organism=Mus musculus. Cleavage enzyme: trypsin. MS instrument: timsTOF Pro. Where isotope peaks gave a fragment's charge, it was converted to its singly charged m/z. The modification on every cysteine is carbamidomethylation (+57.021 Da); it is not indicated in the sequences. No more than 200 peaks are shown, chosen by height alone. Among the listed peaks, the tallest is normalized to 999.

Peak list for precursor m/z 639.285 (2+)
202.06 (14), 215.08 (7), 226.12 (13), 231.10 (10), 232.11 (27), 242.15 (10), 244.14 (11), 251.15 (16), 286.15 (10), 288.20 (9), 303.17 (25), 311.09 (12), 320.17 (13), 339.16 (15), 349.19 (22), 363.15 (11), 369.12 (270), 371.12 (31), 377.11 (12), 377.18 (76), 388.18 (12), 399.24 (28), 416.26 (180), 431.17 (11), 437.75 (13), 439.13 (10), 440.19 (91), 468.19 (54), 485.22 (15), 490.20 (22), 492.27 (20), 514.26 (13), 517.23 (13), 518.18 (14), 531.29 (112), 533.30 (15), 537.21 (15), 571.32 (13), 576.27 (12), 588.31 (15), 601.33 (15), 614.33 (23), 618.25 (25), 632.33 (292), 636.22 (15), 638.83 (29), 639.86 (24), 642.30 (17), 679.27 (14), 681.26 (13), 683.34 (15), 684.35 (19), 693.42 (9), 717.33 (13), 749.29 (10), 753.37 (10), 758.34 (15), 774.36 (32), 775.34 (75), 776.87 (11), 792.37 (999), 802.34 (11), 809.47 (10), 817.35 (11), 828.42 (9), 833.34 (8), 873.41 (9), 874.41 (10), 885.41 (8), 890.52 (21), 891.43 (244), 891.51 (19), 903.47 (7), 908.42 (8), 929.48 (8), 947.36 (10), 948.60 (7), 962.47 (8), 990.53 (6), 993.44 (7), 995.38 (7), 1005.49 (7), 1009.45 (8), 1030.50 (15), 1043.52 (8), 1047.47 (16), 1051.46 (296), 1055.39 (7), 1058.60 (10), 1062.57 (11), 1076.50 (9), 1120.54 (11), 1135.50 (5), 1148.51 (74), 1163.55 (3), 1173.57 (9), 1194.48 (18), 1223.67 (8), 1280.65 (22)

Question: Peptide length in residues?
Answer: The peptide has 10 residues.

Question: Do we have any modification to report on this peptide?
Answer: No, none.

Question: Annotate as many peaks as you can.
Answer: 303.17 is y2 | 416.26 is y3 | 531.29 is y4 | 632.33 is y5 | 792.37 is y6 | 891.43 is y7 | 1051.46 is y8 | 1148.51 is y9 | 286.15 is y2-17 | 399.24 is y3-17 | 514.26 is y4-17 | 614.33 is y5-18 | 774.36 is y6-18 | 775.34 is y6-17 | 874.41 is y7-17 | 517.23 is y8-18^2 | 369.12 is b3-18 | 468.19 is b4-18

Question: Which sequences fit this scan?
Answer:
1) EPCVCTDLQR, secure

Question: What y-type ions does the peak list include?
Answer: y2, y3, y4, y5, y6, y7, y8 and y9.

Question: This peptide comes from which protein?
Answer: Isoform 2 of Triosephosphate isomerase (Tpi1, P17751-2), residues 36 to 45.

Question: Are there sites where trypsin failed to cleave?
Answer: No, none.

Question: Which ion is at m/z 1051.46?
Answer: That peak, m/z 1051.46, is y8: the last 8 residues (CVCTDLQR), charge 1+.